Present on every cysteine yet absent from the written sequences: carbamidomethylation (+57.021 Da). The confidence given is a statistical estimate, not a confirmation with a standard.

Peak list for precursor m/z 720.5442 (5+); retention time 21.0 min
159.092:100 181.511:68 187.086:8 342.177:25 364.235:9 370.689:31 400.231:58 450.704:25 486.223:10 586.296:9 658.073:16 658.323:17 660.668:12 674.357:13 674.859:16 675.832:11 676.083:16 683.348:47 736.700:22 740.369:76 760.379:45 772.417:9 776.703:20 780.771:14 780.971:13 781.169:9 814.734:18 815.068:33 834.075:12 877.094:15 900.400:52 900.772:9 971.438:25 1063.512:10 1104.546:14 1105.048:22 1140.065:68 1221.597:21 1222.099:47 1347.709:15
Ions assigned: 159.092 (imm W), 740.369 (y(7)), 1140.065 (b(22)^2+), 400.231 (y(3)), 900.400 (y(8)), 683.348 (y(6)), 1222.099 (b(23)^2+ 13C), 760.379 (b(22)^3+), 815.068 (b(23)^3+ 13C), 370.689 (y(7)^2+), 450.704 (y(8)^2+), 342.177 (y(6)^2+), 971.438 (y(9)), 736.700 (b(21)^3+), 1105.048 (b(21)^2+ 13C), 1221.597 (b(23)^2+), 814.734 (b(23)^3+), 674.859 (b(12)^2+ 13C), 1347.709 (b(12)), 1104.546 (b(21)^2+), 674.357 (b(12)^2+), 486.223 (y(9)^2+), 586.296 (y(5)), 364.235 (b(3))
Best match: LLHLGVEHGYLDPSPHNEAGAAYWACGPADPQR (0.90)
Modifications: only the fixed ones; Molecular formula: C160H232N46O48S; Precursor mass error: -0.0 ppm; Backbone bonds with an ion: 11 of 32; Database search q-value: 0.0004; Protein: Clathrin adaptor alpha/beta/gamma-adaptin appendage Ig-like subdomain domain-containing protein (CHLRE_12g488850v5, A0A2K3D282); Protein's organism: Chlamydomonas reinhardtii; Stretches of unproven order: L1-H3, L4-D12, P13-A21, A29-D30, P31-R33

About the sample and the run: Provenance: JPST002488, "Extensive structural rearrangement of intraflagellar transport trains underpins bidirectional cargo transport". The sample analysed here came from Chlamydomonas reinhardtii. Experimental condition: strain: CC-4422 (dhc1b-3, mt+); genotype: dhc1b-3 temperature-sensitive dynein-2 heavy chain mutant; material: cilia; treatment: 34 °C for 10 hours, in situ DSSO cross-linking; medium: Tris-acetate-phosphate (TAP); extract: DSSO cross-linked peptides, size exclusion chromatography fraction; fraction: SEC A4. Protein digestion was performed with trypsin. The instrument was Orbitrap Eclipse.